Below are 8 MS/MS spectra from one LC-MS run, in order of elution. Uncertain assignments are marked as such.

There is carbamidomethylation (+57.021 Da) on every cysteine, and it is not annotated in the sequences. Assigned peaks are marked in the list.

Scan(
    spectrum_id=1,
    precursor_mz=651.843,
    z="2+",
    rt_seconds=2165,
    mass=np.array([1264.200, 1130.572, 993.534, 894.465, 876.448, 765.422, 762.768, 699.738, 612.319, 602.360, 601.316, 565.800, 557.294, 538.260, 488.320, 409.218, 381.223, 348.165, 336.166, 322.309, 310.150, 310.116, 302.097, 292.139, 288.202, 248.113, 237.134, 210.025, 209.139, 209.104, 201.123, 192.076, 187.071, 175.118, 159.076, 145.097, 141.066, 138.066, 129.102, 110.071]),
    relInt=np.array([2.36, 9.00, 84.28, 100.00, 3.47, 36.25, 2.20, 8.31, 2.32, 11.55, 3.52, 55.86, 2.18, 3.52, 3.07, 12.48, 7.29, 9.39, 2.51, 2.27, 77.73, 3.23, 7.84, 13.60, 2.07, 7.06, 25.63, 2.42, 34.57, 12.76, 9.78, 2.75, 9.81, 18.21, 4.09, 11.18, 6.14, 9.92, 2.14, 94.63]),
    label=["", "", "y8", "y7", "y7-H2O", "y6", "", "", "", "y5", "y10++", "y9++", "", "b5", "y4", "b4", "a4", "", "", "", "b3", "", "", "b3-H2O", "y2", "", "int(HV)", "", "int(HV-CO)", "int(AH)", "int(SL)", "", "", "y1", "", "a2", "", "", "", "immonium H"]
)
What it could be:
#1 TAHVEYNSLIR [secure, 99%]
Chemical formula: C57H91N17O18 | Backbone bonds with an ion: 9 of 10 | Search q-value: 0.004 | Order not fixed by the main ion series: S8-L9

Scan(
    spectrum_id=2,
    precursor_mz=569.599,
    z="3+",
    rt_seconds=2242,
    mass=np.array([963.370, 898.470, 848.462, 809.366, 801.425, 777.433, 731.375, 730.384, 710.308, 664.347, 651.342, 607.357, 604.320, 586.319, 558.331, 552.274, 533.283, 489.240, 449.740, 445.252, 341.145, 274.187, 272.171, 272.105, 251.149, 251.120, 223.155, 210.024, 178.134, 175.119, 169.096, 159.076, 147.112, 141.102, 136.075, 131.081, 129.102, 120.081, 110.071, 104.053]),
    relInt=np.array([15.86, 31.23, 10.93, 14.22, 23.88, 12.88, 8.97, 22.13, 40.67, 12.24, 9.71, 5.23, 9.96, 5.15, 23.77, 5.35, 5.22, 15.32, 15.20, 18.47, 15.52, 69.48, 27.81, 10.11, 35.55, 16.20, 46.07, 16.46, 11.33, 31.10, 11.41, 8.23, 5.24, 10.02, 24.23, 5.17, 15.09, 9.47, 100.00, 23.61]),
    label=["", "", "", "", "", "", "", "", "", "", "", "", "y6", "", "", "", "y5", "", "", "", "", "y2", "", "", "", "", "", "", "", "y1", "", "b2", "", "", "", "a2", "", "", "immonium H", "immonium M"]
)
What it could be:
#1 TGDEIHTSMEAGAMVR selected as M+2 [uncertain, 50%]
#2 other [uncertain, 50%]

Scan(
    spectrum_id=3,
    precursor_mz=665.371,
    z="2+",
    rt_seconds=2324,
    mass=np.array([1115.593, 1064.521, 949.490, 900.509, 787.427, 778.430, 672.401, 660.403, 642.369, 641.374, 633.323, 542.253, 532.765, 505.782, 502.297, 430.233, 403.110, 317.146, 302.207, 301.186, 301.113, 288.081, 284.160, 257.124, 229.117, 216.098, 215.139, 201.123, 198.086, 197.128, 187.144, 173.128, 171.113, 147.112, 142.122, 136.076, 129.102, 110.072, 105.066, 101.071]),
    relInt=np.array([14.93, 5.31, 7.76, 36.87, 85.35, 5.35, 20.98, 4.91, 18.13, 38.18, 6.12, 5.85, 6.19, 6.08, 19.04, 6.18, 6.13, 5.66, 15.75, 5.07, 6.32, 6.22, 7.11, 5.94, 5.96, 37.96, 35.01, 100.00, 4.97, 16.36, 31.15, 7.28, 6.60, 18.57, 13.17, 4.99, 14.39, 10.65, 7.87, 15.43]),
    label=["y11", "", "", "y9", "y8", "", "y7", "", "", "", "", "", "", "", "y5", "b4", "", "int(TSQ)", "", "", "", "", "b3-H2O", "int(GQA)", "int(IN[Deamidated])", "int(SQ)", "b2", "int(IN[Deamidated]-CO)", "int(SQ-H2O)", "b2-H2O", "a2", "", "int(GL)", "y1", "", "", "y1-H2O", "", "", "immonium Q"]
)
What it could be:
#1 LTSQIN[Deamidated]GLGQAVK [secure, 99%]
Chemical formula: C57H100N16O20 | Backbone bonds with an ion: 6 of 12 | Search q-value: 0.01 | Order not fixed by the main ion series: L1-T2, S3-Q4, G7-L8, G9-V12

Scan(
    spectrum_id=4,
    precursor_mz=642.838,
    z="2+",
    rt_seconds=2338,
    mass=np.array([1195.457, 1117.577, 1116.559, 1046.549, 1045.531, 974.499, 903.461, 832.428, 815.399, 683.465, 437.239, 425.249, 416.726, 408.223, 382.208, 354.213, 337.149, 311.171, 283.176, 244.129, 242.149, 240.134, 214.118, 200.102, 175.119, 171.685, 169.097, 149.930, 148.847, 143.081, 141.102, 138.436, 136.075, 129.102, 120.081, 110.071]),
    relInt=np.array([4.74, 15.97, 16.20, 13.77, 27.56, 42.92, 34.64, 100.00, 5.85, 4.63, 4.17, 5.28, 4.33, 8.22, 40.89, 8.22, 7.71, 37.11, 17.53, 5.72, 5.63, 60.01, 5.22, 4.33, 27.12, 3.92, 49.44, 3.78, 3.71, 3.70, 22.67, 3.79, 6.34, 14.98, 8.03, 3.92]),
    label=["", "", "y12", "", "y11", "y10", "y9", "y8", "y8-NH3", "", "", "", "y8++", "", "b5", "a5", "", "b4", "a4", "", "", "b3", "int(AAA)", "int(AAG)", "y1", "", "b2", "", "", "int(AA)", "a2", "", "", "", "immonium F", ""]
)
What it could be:
#1 APAAAAPVFAAGDR [probable, 90%]
Chemical formula: C57H89N17O17 | Backbone bonds with an ion: 6 of 13 | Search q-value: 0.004 | Order not fixed by the main ion series: A1-P2, P7-D13

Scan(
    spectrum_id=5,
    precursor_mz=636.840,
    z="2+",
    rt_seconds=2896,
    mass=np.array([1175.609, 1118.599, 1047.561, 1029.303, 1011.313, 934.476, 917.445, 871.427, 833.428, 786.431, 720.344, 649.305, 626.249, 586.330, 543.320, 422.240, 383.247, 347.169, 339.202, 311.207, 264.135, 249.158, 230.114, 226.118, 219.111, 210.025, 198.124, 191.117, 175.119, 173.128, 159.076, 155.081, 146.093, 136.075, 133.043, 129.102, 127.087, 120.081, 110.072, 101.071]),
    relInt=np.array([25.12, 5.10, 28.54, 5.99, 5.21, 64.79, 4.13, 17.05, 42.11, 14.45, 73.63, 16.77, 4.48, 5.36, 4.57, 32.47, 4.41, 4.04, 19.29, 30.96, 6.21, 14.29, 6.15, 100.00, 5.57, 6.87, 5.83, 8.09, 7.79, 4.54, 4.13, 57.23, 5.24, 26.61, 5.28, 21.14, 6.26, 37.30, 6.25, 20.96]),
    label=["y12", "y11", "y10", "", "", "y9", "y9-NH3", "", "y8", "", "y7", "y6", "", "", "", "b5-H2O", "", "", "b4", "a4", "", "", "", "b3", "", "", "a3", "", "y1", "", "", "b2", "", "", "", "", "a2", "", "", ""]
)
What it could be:
#1 PGALTIATNMAGR [secure, 99%]
Chemical formula: C53H93N17O17S | Backbone bonds with an ion: 8 of 12 | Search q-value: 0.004 | Order not fixed by the main ion series: T8-G12

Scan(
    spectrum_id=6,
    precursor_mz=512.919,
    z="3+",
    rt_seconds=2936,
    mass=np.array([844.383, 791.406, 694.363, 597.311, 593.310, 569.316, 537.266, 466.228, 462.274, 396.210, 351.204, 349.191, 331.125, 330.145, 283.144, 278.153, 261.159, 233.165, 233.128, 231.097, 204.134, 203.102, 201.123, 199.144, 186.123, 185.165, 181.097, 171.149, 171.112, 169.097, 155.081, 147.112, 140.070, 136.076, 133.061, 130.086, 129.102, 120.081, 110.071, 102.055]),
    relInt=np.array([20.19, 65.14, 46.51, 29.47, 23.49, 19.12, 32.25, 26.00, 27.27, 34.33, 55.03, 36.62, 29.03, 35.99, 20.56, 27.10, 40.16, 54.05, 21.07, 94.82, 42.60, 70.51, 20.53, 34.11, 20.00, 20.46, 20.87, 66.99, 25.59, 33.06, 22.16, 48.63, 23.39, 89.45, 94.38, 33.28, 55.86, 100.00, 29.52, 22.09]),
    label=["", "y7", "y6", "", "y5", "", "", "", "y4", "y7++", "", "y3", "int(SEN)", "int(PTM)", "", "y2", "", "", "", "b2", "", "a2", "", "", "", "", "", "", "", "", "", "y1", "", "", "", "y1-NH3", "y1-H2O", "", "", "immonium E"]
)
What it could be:
#1 TELSENAPTMIAMK selected as M+1 [secure, 98%]
Chemical formula: C64H110N16O23S2 | Backbone bonds with an ion: 8 of 13 | Order not fixed by the main ion series: T1-E2, L3-A7

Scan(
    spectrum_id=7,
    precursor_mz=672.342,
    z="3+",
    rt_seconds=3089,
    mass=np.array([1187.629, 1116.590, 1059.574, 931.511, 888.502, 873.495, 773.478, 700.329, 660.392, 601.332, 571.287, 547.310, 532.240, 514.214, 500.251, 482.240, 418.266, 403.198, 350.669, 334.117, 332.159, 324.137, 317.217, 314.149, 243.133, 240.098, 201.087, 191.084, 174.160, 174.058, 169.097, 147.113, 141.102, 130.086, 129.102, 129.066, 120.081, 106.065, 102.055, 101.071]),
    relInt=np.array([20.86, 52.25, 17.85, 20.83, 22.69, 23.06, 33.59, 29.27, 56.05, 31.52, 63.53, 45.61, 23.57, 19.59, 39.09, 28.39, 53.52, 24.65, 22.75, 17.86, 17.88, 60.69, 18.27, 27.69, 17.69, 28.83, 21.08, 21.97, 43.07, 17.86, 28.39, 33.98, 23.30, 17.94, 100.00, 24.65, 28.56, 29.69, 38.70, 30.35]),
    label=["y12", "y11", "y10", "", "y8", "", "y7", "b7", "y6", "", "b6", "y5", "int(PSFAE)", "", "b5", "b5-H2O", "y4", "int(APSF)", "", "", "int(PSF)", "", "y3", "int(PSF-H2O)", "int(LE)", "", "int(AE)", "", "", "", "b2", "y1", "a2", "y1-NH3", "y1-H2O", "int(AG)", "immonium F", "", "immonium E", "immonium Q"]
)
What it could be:
#1 PAPSFAEQAGGNDLLETGIK [secure, 99%]
Chemical formula: C88H139N23O31 | Backbone bonds with an ion: 14 of 19 | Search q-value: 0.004 | Order not fixed by the main ion series: P1-A2, P3-F5, G11-N12, G18-I19

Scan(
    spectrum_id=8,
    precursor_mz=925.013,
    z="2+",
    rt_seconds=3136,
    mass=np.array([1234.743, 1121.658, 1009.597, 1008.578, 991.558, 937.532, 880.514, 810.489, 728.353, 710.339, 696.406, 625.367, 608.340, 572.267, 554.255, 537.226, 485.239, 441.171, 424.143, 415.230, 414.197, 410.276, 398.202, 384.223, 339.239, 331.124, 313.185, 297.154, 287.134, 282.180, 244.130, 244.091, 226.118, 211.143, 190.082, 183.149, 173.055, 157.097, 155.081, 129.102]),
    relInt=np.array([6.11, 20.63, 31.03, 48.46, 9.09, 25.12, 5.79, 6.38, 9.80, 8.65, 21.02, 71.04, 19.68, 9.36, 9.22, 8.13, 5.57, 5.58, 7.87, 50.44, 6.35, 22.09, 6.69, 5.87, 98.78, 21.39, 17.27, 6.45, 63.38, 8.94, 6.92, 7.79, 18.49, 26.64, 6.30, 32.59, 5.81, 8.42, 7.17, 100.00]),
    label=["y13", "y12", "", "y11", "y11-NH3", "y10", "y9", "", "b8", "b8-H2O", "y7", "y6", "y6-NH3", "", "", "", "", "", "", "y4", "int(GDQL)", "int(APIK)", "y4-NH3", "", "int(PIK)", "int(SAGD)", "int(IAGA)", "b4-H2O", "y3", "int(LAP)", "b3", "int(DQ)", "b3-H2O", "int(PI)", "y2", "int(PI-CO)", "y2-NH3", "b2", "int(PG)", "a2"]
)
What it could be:
#1 GVSAGDQLIAGALAPIKPGN [secure, 99%]
Chemical formula: C81H137N23O26 | Backbone bonds with an ion: 12 of 19 | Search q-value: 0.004 | Order not fixed by the main ion series: G1-V2, A4-Q7, A12-L13, P15-I16, G19-N20

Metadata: Proteins were cut into peptides with trypsin. The peptides were measured on Q Exactive.